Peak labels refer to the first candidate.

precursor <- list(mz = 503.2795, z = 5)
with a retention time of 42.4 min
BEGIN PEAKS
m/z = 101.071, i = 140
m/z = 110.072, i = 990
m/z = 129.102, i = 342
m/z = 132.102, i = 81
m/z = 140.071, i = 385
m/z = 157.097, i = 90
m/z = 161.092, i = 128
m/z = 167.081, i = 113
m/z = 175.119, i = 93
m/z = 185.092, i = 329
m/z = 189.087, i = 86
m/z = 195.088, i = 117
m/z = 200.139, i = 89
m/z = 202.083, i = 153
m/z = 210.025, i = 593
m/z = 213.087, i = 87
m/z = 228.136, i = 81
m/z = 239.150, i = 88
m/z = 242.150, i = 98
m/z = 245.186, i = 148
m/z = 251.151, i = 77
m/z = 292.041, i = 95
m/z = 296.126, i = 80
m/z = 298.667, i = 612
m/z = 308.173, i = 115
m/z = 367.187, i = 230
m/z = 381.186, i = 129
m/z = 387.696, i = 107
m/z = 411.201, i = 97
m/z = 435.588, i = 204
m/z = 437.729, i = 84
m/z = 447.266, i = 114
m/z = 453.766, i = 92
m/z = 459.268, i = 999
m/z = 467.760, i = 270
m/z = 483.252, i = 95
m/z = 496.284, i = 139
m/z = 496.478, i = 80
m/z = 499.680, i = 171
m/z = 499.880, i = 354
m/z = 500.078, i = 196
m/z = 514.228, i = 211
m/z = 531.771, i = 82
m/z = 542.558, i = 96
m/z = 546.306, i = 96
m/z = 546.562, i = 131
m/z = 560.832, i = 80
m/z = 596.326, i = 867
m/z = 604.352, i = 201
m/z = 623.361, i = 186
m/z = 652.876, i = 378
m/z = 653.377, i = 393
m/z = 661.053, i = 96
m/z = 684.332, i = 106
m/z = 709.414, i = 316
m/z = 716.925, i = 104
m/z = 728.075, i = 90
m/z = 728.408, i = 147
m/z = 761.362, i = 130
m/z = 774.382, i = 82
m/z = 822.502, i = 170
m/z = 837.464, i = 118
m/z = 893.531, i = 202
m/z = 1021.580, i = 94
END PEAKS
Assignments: 175.12 = y(1), 459.27 = y(4), 596.33 = y(5), 298.67 = y(5)^2, 709.41 = y(6), 822.50 = y(7), 893.53 = y(8), 447.27 = y(8)^2, 1021.58 = y(9), 560.83 = y(10)^2, 604.35 = y(11)^2, 652.88 = y(12)^2, 435.59 = y(12)^3, 716.93 = y(13)^2, 623.36 = y(17)^3, 661.05 = y(18)^3, 728.08 = y(20)^3, 213.09 = b(2)-NH3, 514.23 = b(5)-H2O, 684.33 = b(7)-H2O, 411.20 = b(8)-H2O^2, 531.77 = b(10)-H2O^2, 101.07 = a(1), 499.68 = p-H2O^5, 499.88 = p-NH3^5, 157.10 = internal PS-CO, 161.09 = internal TS-CO, 167.08 = internal PS-H2O, 185.09 = internal PS, 189.09 = internal TS, 195.09 = internal GH, 200.14 = internal NL-CO, 202.08 = internal SN, 228.14 = internal NL, 242.15 = internal LQ, 251.15 = internal HL, 308.17 = internal LGH, 110.07 = immonium H, 500.08 = p-NH3^5 13C, 653.38 = y(12)^2 13C, 728.41 = y(20)^3 13C
Rank 1: QTTSNLGHLQKPSVQALIHGLNR (99%)
Mods: none
Calculated mass: 2511.3670 Da
Bonds covered: 14 of 22
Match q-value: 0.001
Neutral mass: 2511.361 Da
Stretches of unproven order: Q1-T3, S4-N5, G7-Q10, G20-N22

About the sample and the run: The proteins had been digested by trypsin. Fragment spectra were generated by HCD and measured on Q Exactive.